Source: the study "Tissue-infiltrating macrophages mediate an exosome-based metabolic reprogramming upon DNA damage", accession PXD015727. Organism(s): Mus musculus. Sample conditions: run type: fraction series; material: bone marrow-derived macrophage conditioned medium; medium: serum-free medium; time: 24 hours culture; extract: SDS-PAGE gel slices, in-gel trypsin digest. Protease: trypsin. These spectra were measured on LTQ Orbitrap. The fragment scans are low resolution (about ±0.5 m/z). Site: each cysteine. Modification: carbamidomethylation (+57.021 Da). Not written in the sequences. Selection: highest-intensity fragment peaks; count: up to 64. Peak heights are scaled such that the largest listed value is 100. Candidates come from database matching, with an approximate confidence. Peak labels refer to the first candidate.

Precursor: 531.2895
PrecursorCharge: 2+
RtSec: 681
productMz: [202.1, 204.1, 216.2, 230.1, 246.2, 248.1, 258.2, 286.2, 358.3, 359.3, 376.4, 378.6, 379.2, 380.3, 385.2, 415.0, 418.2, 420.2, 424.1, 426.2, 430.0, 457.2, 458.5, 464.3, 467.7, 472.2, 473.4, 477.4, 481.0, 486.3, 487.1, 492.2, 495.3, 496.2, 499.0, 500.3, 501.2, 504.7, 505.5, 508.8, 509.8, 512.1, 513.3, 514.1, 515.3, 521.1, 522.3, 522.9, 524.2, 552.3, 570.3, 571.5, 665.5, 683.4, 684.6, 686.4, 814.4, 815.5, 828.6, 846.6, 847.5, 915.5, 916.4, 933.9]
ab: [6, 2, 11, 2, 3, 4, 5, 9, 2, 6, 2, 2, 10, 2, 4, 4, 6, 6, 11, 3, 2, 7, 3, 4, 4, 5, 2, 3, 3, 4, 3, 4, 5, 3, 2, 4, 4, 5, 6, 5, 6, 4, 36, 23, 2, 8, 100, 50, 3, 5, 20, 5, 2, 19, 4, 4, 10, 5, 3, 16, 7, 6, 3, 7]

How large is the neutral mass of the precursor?
It comes to 1060.564 Da, via (m/z − 1.00728) × 2.

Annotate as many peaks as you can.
[(216.2, "b2"), (230.1, "y2-18"), (248.1, "y2"), (286.2, "y5^2"), (358.3, "y3-18"), (359.3, "y3-17"), (376.4, "y3"), (379.2, "b3"), (380.3, "b3 isotope"), (424.1, "y7^2"), (464.3, "a4"), (492.2, "b4"), (495.3, "y4-18"), (513.3, "y4"), (522.3, "p-18^2"), (552.3, "y5-18"), (570.3, "y5"), (571.5, "y5 isotope"), (665.5, "y6-18"), (683.4, "y6"), (684.6, "y6 isotope"), (686.4, "b6"), (814.4, "b7"), (815.5, "b7 isotope"), (828.6, "y7-18"), (846.6, "y7"), (847.5, "y7 isotope"), (915.5, "b8"), (916.4, "b8 isotope")]

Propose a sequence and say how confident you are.
#1 TNYIGHKTK (prob. 99%)